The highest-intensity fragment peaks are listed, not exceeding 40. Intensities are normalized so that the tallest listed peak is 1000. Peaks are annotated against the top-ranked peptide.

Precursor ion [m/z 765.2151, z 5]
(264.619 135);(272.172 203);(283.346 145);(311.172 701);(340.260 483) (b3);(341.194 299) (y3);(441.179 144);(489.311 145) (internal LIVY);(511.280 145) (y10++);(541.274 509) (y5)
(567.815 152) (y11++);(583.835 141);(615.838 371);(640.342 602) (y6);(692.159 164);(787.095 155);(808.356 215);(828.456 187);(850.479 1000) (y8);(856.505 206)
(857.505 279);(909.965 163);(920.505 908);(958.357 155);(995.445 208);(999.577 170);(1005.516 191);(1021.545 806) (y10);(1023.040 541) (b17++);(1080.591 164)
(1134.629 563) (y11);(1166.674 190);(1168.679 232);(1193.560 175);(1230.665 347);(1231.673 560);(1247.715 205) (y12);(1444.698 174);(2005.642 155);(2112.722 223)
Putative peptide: LLIVYPWTQRHFATFGNLSTSAAILGNPLVAEHGK
Match probability: 90%
Other candidates: none
Modified residues: none
Calculated monoisotopic mass: 3821.0417 Da
Precursor error: -0.7 ppm
Share of listed intensity explained: 44%
Cleavages seen: 9 of 34
Organism: Dicentrarchus labrax
Observed mass: 3821.039 Da
Order not fixed by the main ion series: V4-N17, L18-A23, G26-N27, P28-L29, A31-E32, H33-K35

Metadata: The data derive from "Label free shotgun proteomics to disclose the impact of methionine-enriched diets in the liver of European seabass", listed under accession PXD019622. Material from Dicentrarchus labrax was analysed. Recorded for this sample: material: liver; time: 85 days of feeding. The sample was digested using trypsin. Analysis was carried out on Q Exactive.